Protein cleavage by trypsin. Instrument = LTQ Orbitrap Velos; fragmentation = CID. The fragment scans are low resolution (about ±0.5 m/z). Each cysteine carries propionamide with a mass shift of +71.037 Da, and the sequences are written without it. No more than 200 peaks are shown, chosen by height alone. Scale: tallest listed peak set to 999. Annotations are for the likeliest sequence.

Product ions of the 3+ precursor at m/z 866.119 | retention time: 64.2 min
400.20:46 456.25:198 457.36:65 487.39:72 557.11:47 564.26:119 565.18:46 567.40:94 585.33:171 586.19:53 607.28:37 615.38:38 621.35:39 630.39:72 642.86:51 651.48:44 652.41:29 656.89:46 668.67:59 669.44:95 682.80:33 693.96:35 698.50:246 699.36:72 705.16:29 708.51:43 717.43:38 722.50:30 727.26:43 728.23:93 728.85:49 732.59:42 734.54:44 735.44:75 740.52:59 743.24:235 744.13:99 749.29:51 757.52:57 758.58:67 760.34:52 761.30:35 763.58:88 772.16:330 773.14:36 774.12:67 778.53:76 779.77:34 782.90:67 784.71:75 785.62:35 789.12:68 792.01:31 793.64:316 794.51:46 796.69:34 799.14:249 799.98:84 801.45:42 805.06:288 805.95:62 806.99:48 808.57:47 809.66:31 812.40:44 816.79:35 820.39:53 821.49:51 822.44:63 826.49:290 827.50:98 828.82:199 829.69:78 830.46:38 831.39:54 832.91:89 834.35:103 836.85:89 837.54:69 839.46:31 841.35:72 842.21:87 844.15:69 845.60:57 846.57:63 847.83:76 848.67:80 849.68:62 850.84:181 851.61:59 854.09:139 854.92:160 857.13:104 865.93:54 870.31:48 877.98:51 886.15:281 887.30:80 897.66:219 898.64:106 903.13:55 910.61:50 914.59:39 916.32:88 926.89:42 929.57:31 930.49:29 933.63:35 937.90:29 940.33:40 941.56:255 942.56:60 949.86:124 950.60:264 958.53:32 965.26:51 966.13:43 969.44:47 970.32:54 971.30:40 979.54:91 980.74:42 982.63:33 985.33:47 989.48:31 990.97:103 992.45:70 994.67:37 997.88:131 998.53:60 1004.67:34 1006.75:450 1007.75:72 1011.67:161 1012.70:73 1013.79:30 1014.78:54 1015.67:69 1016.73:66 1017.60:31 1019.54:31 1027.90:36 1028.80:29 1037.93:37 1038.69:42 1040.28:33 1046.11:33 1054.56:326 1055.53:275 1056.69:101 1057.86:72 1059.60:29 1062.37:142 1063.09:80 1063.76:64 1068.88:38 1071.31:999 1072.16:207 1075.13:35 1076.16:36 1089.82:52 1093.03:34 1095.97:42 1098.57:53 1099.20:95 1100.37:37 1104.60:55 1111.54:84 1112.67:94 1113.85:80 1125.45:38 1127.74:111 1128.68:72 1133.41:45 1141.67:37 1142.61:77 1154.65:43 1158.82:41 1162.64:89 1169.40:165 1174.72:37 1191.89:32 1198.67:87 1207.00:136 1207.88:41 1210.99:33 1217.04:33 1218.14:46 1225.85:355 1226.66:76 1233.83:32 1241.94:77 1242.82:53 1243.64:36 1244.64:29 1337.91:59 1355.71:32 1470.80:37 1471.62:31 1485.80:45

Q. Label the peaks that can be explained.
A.
1071.31 → b19²⁺
1006.75 → b18²⁺
1225.85 → b22²⁺
772.16 → y14²⁺
1054.56 → b9
793.64 → b14²⁺
826.49 → y7
805.06 → y21³⁺
886.15 → b16²⁺
1055.53 → b9 13C
941.56 → b8
698.50 → y6
743.24 → b13²⁺ or y13²⁺
897.66 → y8
828.82 → y15²⁺ or y22³⁺
456.25 → y4
850.84 → b15²⁺
585.33 → y5
1169.40 → b21²⁺
1011.67 → y9
1207.00 → y21²⁺
949.86 → b17²⁺
898.64 → y8 13C
827.50 → y7 13C
669.44 → b12²⁺
567.40 → y5-H2O
1112.67 → y10
1111.54 → b10
1113.85 → y10 13C
778.53 → b7
1012.70 → y9 13C
699.36 → y6 13C
457.36 → y4 13C
942.56 → b8 13C
586.19 → y5 13C
1485.80 → y13

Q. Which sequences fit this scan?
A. IAPMEHVYLGPEFTNAQIEPVLK
Assignment confidence: firm